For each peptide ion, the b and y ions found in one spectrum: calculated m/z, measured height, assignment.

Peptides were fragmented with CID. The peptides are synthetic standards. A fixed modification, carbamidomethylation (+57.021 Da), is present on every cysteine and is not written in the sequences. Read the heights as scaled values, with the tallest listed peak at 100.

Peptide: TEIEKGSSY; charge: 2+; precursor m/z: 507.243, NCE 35
182.081 8 y1
231.098 50 b2
269.113 4 y2
344.182 9 b3
392.198 6 y7++
413.167 2 y4
416.706 2 b8++
456.719 1 y8++
473.224 5 b4
541.262 7 y5
601.319 2 b5
670.304 28 y6
745.373 5 b7
783.388 100 y7
832.405 11 b8

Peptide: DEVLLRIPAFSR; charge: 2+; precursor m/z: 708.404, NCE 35
245.077 7 b2
344.145 6 b3
457.229 3 b4
480.257 2 y4
536.835 2 y9++
577.309 22 y5
586.369 54 y10++
650.890 100 y11++
690.393 15 y6
726.414 7 b6
839.499 7 b7
1007.588 4 b9
1154.657 4 b10
1241.689 4 b11

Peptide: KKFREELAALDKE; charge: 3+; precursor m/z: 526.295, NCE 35
276.155 9 y2
345.208 1 b5++
391.182 4 y3
409.730 3 b6++
444.737 1 y8++
466.272 15 b7++
501.790 17 b8++
504.266 7 y4
509.259 9 y9++
537.309 10 b9++
575.304 10 y5
587.309 8 y10++
593.851 35 b10++
646.341 8 y6
651.364 92 b11++
660.843 29 y11++
715.412 41 b12++
724.891 100 y12++
759.425 3 y7
818.452 1 b6
931.536 2 b7
1002.573 1 b8
1073.610 1 b9
1173.611 4 y10
1301.721 1 b11